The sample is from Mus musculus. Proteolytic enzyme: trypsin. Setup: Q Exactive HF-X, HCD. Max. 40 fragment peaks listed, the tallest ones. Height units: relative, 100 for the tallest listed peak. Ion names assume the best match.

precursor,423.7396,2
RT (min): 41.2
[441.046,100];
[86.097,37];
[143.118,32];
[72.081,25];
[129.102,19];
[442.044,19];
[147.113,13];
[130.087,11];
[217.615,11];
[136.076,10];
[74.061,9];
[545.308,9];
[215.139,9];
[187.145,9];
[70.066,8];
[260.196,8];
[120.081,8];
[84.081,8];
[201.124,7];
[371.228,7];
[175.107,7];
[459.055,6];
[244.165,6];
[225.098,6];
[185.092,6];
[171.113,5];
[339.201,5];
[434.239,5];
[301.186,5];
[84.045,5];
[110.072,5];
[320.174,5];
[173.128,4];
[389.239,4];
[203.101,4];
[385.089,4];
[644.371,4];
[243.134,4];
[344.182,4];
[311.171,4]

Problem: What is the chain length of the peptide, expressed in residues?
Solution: 8 residues in total.

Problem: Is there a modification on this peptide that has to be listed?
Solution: No modification to report.

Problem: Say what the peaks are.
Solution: 147.113: y1 +K; 244.165: y2 +P; 301.186: y3 +G; 545.308: y5 +PF; 644.371: y6 +V; 203.101: b2 +TT; 129.102: y1-H2O; 130.087: y1-NH3; 185.092: b2-H2O; 74.061: a1; 175.107: a2; 70.066: immonium P; 72.081: immonium V; 84.081: immonium K-NH3; 120.081: immonium F

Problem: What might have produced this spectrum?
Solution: TTVPFGPK (confidence 0.99)